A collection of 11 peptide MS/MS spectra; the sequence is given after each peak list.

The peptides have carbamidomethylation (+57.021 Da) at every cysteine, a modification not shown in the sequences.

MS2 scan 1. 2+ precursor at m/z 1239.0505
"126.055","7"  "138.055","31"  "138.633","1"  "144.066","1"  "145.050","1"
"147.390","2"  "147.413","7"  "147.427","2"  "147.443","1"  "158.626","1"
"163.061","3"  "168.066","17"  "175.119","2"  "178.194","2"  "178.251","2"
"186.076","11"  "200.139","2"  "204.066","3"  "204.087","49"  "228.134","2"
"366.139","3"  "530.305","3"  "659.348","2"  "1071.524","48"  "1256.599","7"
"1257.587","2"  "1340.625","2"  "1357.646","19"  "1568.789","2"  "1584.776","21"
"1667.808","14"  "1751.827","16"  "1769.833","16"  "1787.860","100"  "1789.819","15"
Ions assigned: 175.119 = y1 | 530.305 = y4 | 659.348 = y5 | 1071.524 = y8 | 1256.599 = y10 | 1357.646 = y11 | 228.134 = b2 | 1340.625 = y11-17 | 200.139 = a2 | 138.055 = ox HexNAc fragment | 144.066 = ox HexNAc fragment | 168.066 = ox HexNAc-2H2O | 186.076 = ox HexNAc-H2O | 204.087 = ox HexNAc | 366.139 = ox HexHexNAc | 1584.776 = Y0 | 1787.860 = Y1
What it could be:
- N(+892.32)ITGQPWEEQQVR 90%
Calculated mass: 2476.0864 Da
Precursor neutral mass: 2476.086 Da

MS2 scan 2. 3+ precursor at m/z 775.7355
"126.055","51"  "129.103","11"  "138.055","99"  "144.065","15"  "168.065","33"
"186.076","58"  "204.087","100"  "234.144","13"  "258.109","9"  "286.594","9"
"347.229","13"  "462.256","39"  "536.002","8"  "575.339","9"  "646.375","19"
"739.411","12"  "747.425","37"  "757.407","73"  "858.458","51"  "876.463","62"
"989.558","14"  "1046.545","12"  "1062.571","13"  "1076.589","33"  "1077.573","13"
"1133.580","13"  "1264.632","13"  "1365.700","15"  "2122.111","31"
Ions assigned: 234.144 = y2 | 347.229 = y3 | 462.256 = y4 | 575.339 = y5 | 646.375 = y6 | 747.425 = y7 | 876.463 = y8 | 989.558 = y9 | 1076.589 = y10 | 1365.700 = y13 | 757.407 = b7 | 858.458 = b8 | 1046.545 = b10 | 1133.580 = b11 | 129.103 = y1-18 | 739.411 = b7-18 | 138.055 = ox HexNAc fragment | 144.065 = ox HexNAc fragment | 168.065 = ox HexNAc-2H2O | 186.076 = ox HexNAc-H2O | 204.087 = ox HexNAc | 2122.111 = Y0
What it could be:
- TPKTETVTSTSIETAIDLSK with O-linked sugar of composition HexNAc1 (+203.079 Da) (unlocalised) 90%
Precursor neutral mass: 2324.185 Da

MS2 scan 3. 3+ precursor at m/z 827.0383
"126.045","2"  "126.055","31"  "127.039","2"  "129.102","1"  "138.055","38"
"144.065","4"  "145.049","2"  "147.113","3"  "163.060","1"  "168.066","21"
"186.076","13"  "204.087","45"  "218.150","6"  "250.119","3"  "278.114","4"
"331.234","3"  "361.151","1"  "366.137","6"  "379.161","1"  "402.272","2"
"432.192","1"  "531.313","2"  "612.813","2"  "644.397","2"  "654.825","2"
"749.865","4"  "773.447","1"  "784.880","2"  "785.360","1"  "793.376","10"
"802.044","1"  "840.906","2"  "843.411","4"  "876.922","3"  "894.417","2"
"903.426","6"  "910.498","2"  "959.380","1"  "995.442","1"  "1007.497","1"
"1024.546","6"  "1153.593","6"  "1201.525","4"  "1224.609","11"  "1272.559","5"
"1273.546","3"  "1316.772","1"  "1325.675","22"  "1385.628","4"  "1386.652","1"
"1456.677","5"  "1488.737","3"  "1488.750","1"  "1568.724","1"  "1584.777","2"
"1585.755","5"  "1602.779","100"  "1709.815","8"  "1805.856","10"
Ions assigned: 147.113 = y1 | 218.150 = y2 | 331.234 = y3 | 402.272 = y4 | 531.313 = y5 | 644.397 = y6 | 773.447 = y7 | 910.498 = y8 | 1024.546 = y9 | 1153.593 = y10 | 1224.609 = y11 | 612.813 = y11^2+ | 1325.675 = y12 | 1488.737 = y13 | 278.114 = b2 | 379.161 = b3 | 959.380 = b8 | 1201.525 = b10 | 1272.559 = b11 | 1385.628 = b12 | 1456.677 = b13 | 129.102 = y1-18 | 654.825 = y12-17^2+ | 361.151 = b3-18 | 432.192 = b4-18 | 250.119 = a2 | 138.055 = ox HexNAc fragment | 144.065 = ox HexNAc fragment | 168.066 = ox HexNAc-2H2O | 186.076 = ox HexNAc-H2O | 204.087 = ox HexNAc | 366.137 = ox HexHexNAc | 903.426 = Y1^2+ | 1602.779 = Y0 | 1805.856 = Y1
What it could be:
- NYTAENHELEALAK, glycosylated (about 876 Da of glycan, composition uncertain) 90%
Precursor neutral mass: 2478.093 Da

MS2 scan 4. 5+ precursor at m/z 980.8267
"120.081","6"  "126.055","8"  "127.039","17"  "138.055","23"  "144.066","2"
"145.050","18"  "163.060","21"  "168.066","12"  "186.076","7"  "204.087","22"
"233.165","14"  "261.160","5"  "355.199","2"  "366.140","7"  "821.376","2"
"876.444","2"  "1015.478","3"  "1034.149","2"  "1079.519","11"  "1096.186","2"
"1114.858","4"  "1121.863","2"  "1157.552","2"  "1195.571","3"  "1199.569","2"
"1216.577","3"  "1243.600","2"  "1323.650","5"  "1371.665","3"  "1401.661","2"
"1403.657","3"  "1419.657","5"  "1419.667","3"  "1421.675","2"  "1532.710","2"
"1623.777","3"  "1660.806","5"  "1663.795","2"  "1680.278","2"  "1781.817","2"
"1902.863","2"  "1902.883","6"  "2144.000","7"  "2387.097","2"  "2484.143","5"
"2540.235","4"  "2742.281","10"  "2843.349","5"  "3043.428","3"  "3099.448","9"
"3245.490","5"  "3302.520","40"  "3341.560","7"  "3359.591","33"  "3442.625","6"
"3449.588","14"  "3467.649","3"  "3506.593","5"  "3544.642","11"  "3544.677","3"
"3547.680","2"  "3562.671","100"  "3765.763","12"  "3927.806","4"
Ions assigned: 876.444 = y8 | 1216.577 = y11 | 3099.448 = y28 | 261.160 = b2 | 821.376 = b8 | 1403.657 = b13 | 1532.710 = b14 | 1660.806 = b15 | 2144.000 = b19 | 2484.143 = b22 | 1157.552 = b11-18 | 233.165 = a2 | 138.055 = ox HexNAc fragment | 144.066 = ox HexNAc fragment | 168.066 = ox HexNAc-2H2O | 186.076 = ox HexNAc-H2O | 204.087 = ox HexNAc | 366.140 = ox HexHexNAc | 1680.278 = Y0^2+ | 1781.817 = Y1^2+ | 3359.591 = Y0 | 3562.671 = Y1 | 3765.763 = Y2 | 3927.806 = Y3 | 355.199 = int PEK | 120.081 = Imm-F
What it could be:
- LFGSDAETPEKVEEKPEEQPQDGEAKN(+1540.53)ETK 90%
Calculated mass: 4899.0974 Da
Precursor neutral mass: 4899.097 Da

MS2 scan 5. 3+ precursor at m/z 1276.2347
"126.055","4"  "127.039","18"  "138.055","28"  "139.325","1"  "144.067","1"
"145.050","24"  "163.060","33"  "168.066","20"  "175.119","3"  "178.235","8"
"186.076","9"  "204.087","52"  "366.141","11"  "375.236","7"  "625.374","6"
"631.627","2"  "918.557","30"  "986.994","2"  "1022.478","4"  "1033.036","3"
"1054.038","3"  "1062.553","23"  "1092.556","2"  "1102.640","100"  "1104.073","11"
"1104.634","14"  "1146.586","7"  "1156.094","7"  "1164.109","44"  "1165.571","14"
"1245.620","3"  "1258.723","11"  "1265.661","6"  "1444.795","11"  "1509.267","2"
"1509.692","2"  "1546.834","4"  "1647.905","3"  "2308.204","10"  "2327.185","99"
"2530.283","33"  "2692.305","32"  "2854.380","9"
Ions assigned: 175.119 = y1 | 375.236 = y3 | 625.374 = y5 | 918.557 = y8 | 1102.640 = y10 | 1258.723 = y12 | 1444.795 = y14 | 1022.478 = b10 | 138.055 = ox HexNAc fragment | 144.067 = ox HexNAc fragment | 168.066 = ox HexNAc-2H2O | 186.076 = ox HexNAc-H2O | 204.087 = ox HexNAc | 366.141 = ox HexHexNAc | 1062.553 = Y0^2+ | 1164.109 = Y1^2+ | 2327.185 = Y1 | 2530.283 = Y2 | 2692.305 = Y3 | 2854.380 = Y4
What it could be:
- YVN(+1702.58)TTTGEGVPSPPVHLTVR 90%
Calculated mass: 3825.6825 Da
Precursor neutral mass: 3825.682 Da

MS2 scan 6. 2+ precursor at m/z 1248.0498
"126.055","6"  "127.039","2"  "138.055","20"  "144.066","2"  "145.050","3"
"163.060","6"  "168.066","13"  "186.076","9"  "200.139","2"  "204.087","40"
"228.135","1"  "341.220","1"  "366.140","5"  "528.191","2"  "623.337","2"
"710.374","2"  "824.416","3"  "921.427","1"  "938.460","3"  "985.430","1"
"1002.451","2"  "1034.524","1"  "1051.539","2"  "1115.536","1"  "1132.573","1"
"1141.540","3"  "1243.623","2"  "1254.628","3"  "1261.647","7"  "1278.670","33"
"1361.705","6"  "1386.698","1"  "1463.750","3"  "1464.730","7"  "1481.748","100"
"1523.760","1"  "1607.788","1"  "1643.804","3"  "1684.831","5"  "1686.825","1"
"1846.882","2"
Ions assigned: 623.337 = y5 | 710.374 = y6 | 824.416 = y7 | 938.460 = y8 | 1051.539 = y9 | 228.135 = b2 | 341.220 = b3 | 1132.573 = b10 | 921.427 = y8-17 | 1034.524 = y9-17 | 1002.451 = b9-17 | 1115.536 = b10-17 | 200.139 = a2 | 138.055 = ox HexNAc fragment | 144.066 = ox HexNAc fragment | 168.066 = ox HexNAc-2H2O | 186.076 = ox HexNAc-H2O | 204.087 = ox HexNAc | 366.140 = ox HexHexNAc | 528.191 = ox Hex2HexNAc | 1278.670 = Y0 | 1481.748 = Y1 | 1684.831 = Y2 | 1846.882 = Y3
What it could be:
- NLLNNSSEFLK with an N-glycan of composition HexNAc2Hex5 (+1216.423 Da) (unlocalised) 90%
Precursor neutral mass: 2494.085 Da

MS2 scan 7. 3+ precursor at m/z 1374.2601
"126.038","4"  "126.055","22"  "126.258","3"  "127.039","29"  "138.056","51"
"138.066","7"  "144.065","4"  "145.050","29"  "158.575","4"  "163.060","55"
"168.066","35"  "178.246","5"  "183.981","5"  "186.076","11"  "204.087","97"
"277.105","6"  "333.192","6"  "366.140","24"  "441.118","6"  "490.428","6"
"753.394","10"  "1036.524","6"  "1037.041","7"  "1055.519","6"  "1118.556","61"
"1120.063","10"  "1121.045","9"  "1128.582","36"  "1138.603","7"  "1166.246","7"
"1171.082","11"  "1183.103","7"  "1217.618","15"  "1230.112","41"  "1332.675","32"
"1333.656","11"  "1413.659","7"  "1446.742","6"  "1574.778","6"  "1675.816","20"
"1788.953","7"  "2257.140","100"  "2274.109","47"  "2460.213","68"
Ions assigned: 333.192 = y2 | 753.394 = y6 | 1118.556 = y9 | 1217.618 = y10 | 1332.675 = y11 | 1574.778 = y13 | 1675.816 = y14 | 1055.519 = b20^2+ | 138.056 = ox HexNAc fragment | 144.065 = ox HexNAc fragment | 168.066 = ox HexNAc-2H2O | 186.076 = ox HexNAc-H2O | 204.087 = ox HexNAc | 366.140 = ox HexHexNAc | 1128.582 = Y0^2+ | 1230.112 = Y1^2+
What it could be:
- GGAPAN(+1864.63)LTEIDVHDISYGIWK 90%
Calculated mass: 4119.7564 Da
Precursor neutral mass: 4119.758 Da

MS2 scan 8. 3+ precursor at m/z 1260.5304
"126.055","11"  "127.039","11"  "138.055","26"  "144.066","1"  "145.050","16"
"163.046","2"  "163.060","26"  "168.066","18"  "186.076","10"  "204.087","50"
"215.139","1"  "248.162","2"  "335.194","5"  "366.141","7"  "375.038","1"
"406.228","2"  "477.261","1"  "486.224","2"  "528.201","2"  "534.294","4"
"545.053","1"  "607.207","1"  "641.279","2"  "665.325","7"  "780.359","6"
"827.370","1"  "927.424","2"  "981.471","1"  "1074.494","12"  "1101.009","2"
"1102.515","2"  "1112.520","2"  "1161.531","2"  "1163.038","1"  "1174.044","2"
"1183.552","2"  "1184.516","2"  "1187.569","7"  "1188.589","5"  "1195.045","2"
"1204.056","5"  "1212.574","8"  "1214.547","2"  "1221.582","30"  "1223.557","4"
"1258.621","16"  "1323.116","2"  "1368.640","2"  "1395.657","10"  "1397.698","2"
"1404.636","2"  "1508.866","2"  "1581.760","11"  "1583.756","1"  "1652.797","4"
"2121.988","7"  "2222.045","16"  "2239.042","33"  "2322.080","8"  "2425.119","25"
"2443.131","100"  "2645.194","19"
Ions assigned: 248.162 = y2 | 335.194 = y3 | 406.228 = y4 | 477.261 = y5 | 534.294 = y6 | 665.325 = y7 | 780.359 = y8 | 927.424 = y9 | 1074.494 = y10 | 1187.569 = y11 | 1258.621 = y12 | 1395.657 = y13 | 1581.760 = y14 | 1652.797 = y15 | 486.224 = b4 | 641.279 = b6-17 | 827.370 = b7-17 | 215.139 = a2 | 138.055 = ox HexNAc fragment | 144.066 = ox HexNAc fragment | 168.066 = ox HexNAc-2H2O | 186.076 = ox HexNAc-H2O | 204.087 = ox HexNAc | 366.141 = ox HexHexNAc | 528.201 = ox Hex2HexNAc | 1221.582 = Y1^2+ | 1323.116 = Y2^2+ | 2239.042 = Y0 | 2645.194 = Y2
What it could be:
- EIN(+1540.53)ETAWHALFFDMGAASTK 90%
Calculated mass: 3778.5701 Da
Precursor neutral mass: 3778.569 Da

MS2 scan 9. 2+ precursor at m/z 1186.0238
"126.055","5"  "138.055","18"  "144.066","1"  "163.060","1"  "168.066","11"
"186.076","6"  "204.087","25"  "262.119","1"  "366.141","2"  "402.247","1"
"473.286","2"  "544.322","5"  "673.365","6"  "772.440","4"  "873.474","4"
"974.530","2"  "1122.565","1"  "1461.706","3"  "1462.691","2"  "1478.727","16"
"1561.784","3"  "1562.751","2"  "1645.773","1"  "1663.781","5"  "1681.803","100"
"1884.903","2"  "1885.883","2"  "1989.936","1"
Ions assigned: 402.247 = y3 | 473.286 = y4 | 544.322 = y5 | 673.365 = y6 | 772.440 = y7 | 873.474 = y8 | 974.530 = y9 | 262.119 = b2 | 138.055 = ox HexNAc fragment | 144.066 = ox HexNAc fragment | 168.066 = ox HexNAc-2H2O | 186.076 = ox HexNAc-H2O | 204.087 = ox HexNAc | 366.141 = ox HexHexNAc | 1478.727 = Y0 | 1681.803 = Y1 | 1884.903 = Y2
What it could be:
- FNEN(+892.32)TTVEAANIR 90%
Calculated mass: 2370.0333 Da
Precursor neutral mass: 2370.033 Da

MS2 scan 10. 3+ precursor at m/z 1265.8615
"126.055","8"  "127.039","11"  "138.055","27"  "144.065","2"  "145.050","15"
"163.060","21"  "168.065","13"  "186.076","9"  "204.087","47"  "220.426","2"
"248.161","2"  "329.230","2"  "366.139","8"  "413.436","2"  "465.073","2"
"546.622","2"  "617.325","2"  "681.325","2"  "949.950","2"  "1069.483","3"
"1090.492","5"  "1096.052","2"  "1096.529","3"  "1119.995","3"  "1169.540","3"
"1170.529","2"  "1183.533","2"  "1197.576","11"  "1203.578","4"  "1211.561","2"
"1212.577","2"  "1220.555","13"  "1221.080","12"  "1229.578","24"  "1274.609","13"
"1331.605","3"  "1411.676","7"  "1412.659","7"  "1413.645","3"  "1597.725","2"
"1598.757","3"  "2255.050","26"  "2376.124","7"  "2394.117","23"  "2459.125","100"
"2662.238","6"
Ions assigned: 248.161 = y2 | 681.325 = y7 | 1090.492 = y10 | 1203.578 = y11 | 1274.609 = y12 | 1411.676 = y13 | 949.950 = y17^2+ | 617.325 = y7-64 | 138.055 = ox HexNAc fragment | 144.065 = ox HexNAc fragment | 168.065 = ox HexNAc-2H2O | 186.076 = ox HexNAc-H2O | 204.087 = ox HexNAc | 366.139 = ox HexHexNAc | 1229.578 = Y1^2+ | 2255.050 = Y0
What it could be:
- EIN(+1540.53)ETAWHALFFDM(+15.99)GAASTK 90%
Calculated mass: 3794.5650 Da
Precursor neutral mass: 3794.563 Da

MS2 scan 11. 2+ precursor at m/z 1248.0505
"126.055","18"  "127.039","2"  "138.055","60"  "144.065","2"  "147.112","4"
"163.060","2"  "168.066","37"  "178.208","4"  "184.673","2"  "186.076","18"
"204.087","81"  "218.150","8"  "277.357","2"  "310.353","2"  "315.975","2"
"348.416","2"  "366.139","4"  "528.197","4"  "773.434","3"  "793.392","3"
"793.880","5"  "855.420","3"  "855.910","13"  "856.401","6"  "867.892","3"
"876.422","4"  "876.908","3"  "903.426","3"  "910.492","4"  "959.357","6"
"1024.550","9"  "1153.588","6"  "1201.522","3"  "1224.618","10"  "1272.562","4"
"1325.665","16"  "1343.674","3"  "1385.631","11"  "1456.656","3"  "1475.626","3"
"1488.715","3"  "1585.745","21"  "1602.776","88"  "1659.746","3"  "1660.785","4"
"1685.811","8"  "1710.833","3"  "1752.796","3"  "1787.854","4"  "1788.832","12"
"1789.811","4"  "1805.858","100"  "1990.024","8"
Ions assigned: 147.112 = y1 | 218.150 = y2 | 773.434 = y7 | 910.492 = y8 | 1024.550 = y9 | 1153.588 = y10 | 1224.618 = y11 | 1325.665 = y12 | 1488.715 = y13 | 1201.522 = b10 | 1272.562 = b11 | 1385.631 = b12 | 1456.656 = b13 | 138.055 = ox HexNAc fragment | 144.065 = ox HexNAc fragment | 168.066 = ox HexNAc-2H2O | 186.076 = ox HexNAc-H2O | 204.087 = ox HexNAc | 366.139 = ox HexHexNAc | 528.197 = ox Hex2HexNAc | 903.426 = Y1^2+ | 1602.776 = Y0 | 1805.858 = Y1
What it could be:
- N(+892.32)YTAENHELEALAK 90%
Calculated mass: 2494.0858 Da
Precursor neutral mass: 2494.086 Da

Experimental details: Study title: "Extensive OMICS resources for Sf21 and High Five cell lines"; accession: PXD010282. The study covers Spodoptera frugiperda and Trichoplusia ni. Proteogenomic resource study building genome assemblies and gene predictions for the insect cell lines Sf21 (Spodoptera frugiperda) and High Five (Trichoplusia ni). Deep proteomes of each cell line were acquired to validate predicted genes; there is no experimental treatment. Proteins were digested with trypsin. Note that fragments of known charge are reported as if singly charged.